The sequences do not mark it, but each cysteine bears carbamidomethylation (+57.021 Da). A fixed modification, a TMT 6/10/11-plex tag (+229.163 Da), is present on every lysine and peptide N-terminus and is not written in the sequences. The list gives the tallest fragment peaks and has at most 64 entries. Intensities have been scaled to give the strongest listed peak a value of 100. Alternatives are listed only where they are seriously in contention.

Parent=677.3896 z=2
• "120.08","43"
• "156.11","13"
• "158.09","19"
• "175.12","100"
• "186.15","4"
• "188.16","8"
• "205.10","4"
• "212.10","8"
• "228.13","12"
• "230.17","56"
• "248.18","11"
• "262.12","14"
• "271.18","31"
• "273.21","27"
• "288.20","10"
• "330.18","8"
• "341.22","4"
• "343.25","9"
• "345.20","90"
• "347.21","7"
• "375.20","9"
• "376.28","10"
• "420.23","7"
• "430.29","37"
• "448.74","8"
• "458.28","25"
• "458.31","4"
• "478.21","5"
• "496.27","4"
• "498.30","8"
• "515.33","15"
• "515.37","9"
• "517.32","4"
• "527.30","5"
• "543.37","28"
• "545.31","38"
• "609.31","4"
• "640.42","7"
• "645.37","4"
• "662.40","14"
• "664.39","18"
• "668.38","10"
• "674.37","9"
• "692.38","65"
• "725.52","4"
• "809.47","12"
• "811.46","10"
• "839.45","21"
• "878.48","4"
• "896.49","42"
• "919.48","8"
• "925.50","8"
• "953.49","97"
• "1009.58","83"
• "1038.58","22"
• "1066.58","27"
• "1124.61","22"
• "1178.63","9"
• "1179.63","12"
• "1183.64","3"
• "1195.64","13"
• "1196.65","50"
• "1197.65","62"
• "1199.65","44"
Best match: DLSFFGGLLR [high, 99%]
Formula: C61[13C]4H101N14[15N]O16
Theoretical neutral mass: 1352.7655 Da
Mass error: -0.6 ppm
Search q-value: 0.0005
Protein: Prolyl 3-hydroxylase 1 (P3H1, Q32P28)
Position in protein: 106-115
Organism: Homo sapiens
Neutral mass: 1352.765 Da
Labelled peaks:
m/z 175.12: y(1)
m/z 288.20: y(2)
m/z 458.31: y(4)
m/z 515.33: y(5)
m/z 662.40: y(6)
m/z 809.47: y(7)
m/z 896.49: y(8)
m/z 1009.58: y(9)
m/z 345.20: b(1)
m/z 458.28: b(2)
m/z 545.31: b(3)
m/z 692.38: b(4)
m/z 839.45: b(5)
m/z 953.49: b(7)
m/z 1066.58: b(8)
m/z 158.09: y(1)-NH3
m/z 271.18: y(2)-NH3
m/z 498.30: y(5)-NH3
m/z 645.37: y(6)-NH3
m/z 527.30: b(3)-H2O
m/z 674.37: b(4)-H2O
m/z 430.29: a(2)
m/z 517.32: a(3)
m/z 664.39: a(4)
m/z 811.46: a(5)
m/z 925.50: a(7)
m/z 1038.58: a(8)
m/z 668.38: precursor-H2O++
m/z 205.10: internal FG
m/z 228.13: internal GGL
m/z 262.12: internal FGG
m/z 341.22: internal GGLL
m/z 375.20: internal FGGL
m/z 120.08: Imm-F
m/z 230.17: intact tag

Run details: The sample was taken from Homo sapiens. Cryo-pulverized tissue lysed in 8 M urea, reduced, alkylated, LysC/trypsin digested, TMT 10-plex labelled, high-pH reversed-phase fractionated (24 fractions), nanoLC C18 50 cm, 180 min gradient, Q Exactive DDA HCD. Sample conditions: material: lung tissue; clinical group: never-smoker lung adenocarcinoma without EGFR or ALK alteration; extract: tryptic peptides, high-pH reversed-phase fraction, global proteome; fraction: 2. Cleavage enzyme: trypsin. The spectra come from Q Exactive, and fragmentation was by HCD.